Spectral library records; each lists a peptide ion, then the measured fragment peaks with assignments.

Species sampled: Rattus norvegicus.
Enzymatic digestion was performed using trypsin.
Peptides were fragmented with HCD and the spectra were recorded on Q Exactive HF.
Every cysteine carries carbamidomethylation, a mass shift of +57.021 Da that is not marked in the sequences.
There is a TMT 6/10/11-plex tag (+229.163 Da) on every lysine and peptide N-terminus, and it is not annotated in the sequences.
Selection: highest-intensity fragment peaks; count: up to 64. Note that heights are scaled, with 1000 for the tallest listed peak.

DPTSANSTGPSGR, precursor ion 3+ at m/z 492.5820
pic 110.072 / 73, pic 112.088 / 39 [R-NH3 immonium], pic 158.093 / 63 [y1-NH3], pic 166.062 / 26, pic 175.119 / 205 [y1],
pic 208.617 / 28 [y4++], pic 217.279 / 150, pic 217.316 / 100, pic 217.599 / 35, pic 217.633 / 61,
pic 217.652 / 123, pic 217.673 / 92, pic 230.170 / 135 [cleaved tag], pic 235.120 / 31, pic 248.182 / 44,
pic 287.307 / 32, pic 297.657 / 30, pic 304.299 / 63, pic 345.198 / 159 [b1], pic 358.195 / 33,
pic 359.472 / 32, pic 361.209 / 82, pic 394.227 / 33, pic 416.226 / 88 [y4], pic 439.241 / 62,
pic 460.248 / 104, pic 460.294 / 43, pic 460.762 / 1000, pic 473.246 / 220 [y5], pic 476.238 / 250,
pic 485.251 / 36, pic 543.299 / 54 [b3], pic 574.295 / 77 [y6], pic 575.289 / 28, pic 608.305 / 29,
pic 612.321 / 115 [b4-H2O], pic 618.858 / 39, pic 630.328 / 148 [b4], pic 638.270 / 31, pic 661.325 / 79 [y7],
pic 675.356 / 38, pic 683.369 / 30, pic 701.364 / 95 [b5], pic 746.405 / 36, pic 762.374 / 30,
pic 763.390 / 50, pic 815.398 / 41 [b6]
Reliability: firm

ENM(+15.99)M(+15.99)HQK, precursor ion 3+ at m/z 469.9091
pic 101.072 / 45 [Q immonium], pic 102.056 / 57 [E immonium], pic 110.072 / 709 [H immonium], pic 112.088 / 74, pic 175.119 / 330,
pic 183.151 / 49, pic 211.144 / 39, pic 217.433 / 43, pic 217.469 / 102, pic 218.160 / 44,
pic 218.179 / 225, pic 218.204 / 102, pic 221.478 / 43, pic 230.171 / 350 [cleaved tag], pic 248.181 / 147,
pic 250.019 / 59, pic 258.156 / 200, pic 273.213 / 136, pic 304.316 / 53, pic 310.646 / 43,
pic 317.237 / 46, pic 321.201 / 95 [y3++], pic 322.156 / 122, pic 358.231 / 50, pic 374.702 / 41,
pic 376.276 / 327 [y1], pic 381.164 / 170, pic 395.217 / 105, pic 398.262 / 197, pic 406.702 / 93,
pic 421.566 / 68, pic 424.250 / 99, pic 427.244 / 394, pic 437.725 / 256, pic 442.254 / 1000,
pic 442.905 / 82, pic 443.247 / 43, pic 445.263 / 55 [a2], pic 448.577 / 329 [prec-CH4SO+++], pic 452.234 / 103,
pic 452.730 / 42, pic 459.215 / 111, pic 461.253 / 80, pic 462.238 / 61, pic 473.257 / 93 [b2],
pic 480.236 / 64, pic 487.308 / 74 [y2-NH3], pic 494.285 / 87, pic 504.334 / 451 [y2], pic 519.637 / 64,
pic 556.297 / 74 [b3-CH4SO], pic 558.286 / 61, pic 561.795 / 62, pic 589.296 / 77, pic 595.308 / 58,
pic 617.291 / 81, pic 620.298 / 62 [b3], pic 639.336 / 119, pic 641.397 / 96 [y3], pic 659.321 / 64,
pic 675.334 / 47, pic 703.329 / 69 [b4-CH4SO], pic 1056.611 / 42, pic 1437.077 / 43
Reliability: good

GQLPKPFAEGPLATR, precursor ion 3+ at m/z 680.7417
pic 110.072 / 78, pic 120.081 / 135 [F immonium], pic 136.076 / 101, pic 158.093 / 62 [y1-NH3], pic 175.119 / 281 [y1],
pic 175.157 / 62, pic 230.171 / 783 [cleaved tag], pic 248.182 / 129, pic 287.192 / 93 [b1], pic 288.204 / 85,
pic 304.291 / 123, pic 331.219 / 225, pic 376.276 / 532, pic 402.254 / 261, pic 415.251 / 227 [b2],
pic 477.828 / 100, pic 489.363 / 271, pic 491.827 / 514 [b5++], pic 500.341 / 80 [a3], pic 505.320 / 62,
pic 515.340 / 234, pic 517.305 / 81, pic 528.335 / 205 [b3], pic 588.426 / 190, pic 613.887 / 87 [b7++],
pic 614.366 / 360 [y6], pic 642.397 / 70, pic 643.404 / 148, pic 649.404 / 168 [b8++], pic 657.395 / 65,
pic 658.424 / 98, pic 671.438 / 183, pic 671.927 / 219, pic 674.730 / 60 [prec-H2O+++], pic 682.380 / 1000,
pic 713.933 / 269 [b9++], pic 717.474 / 135, pic 742.442 / 237 [b10++], pic 743.418 / 115 [y7], pic 756.942 / 254 [y12++],
pic 757.443 / 282 [y12++ 13C], pic 772.442 / 248, pic 814.450 / 70 [y8], pic 845.534 / 149, pic 847.515 / 109 [b12++],
pic 871.510 / 191, pic 883.036 / 71 [b13++], pic 883.530 / 92 [b13++ 13C], pic 906.029 / 68, pic 906.525 / 158,
pic 933.549 / 85 [b14++], pic 941.547 / 215, pic 942.044 / 462, pic 942.545 / 596, pic 944.534 / 95,
pic 958.613 / 118, pic 984.599 / 137, pic 1002.605 / 60, pic 1029.648 / 147, pic 1058.564 / 381 [y10],
pic 1130.700 / 107, pic 1201.735 / 143, pic 1202.742 / 418, pic 1206.734 / 123
Reliability: firm

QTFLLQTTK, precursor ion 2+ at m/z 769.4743
pic 102.056 / 104, pic 110.072 / 133, pic 120.081 / 261 [F immonium], pic 136.076 / 326, pic 175.091 / 81,
pic 175.119 / 179, pic 203.085 / 95, pic 210.027 / 121, pic 230.171 / 1000 [cleaved tag], pic 232.141 / 179,
pic 248.181 / 285, pic 313.153 / 81, pic 330.234 / 105 [a1], pic 344.213 / 148, pic 358.229 / 353 [b1],
pic 376.276 / 851 [y1], pic 447.314 / 343, pic 459.277 / 206 [b2], pic 477.324 / 206 [y2], pic 489.261 / 119,
pic 489.358 / 80, pic 522.317 / 232, pic 539.341 / 258, pic 562.338 / 232, pic 578.372 / 291 [y3],
pic 593.290 / 88, pic 606.348 / 233 [b3], pic 630.842 / 81, pic 636.800 / 86, pic 671.321 / 285,
pic 673.383 / 110, pic 686.412 / 196, pic 687.384 / 134, pic 688.468 / 100, pic 706.437 / 263 [y4],
pic 709.411 / 594, pic 719.433 / 346 [b4], pic 747.466 / 265, pic 760.475 / 230 [prec-H2O++], pic 760.969 / 292 [prec-NH3++],
pic 761.455 / 170, pic 784.405 / 171, pic 808.480 / 210, pic 819.517 / 237 [y5], pic 832.515 / 233 [b5],
pic 833.528 / 97, pic 858.427 / 82, pic 872.477 / 218, pic 885.451 / 107, pic 909.534 / 128,
pic 932.603 / 147 [y6], pic 960.579 / 135 [b6], pic 1023.562 / 119, pic 1035.544 / 104, pic 1076.051 / 91,
pic 1076.538 / 94, pic 1079.669 / 111 [y7], pic 1180.721 / 196 [y8], pic 1221.674 / 103, pic 1308.772 / 86,
pic 1379.834 / 128, pic 1380.821 / 275, pic 1381.810 / 300, pic 1384.778 / 130
Reliability: firm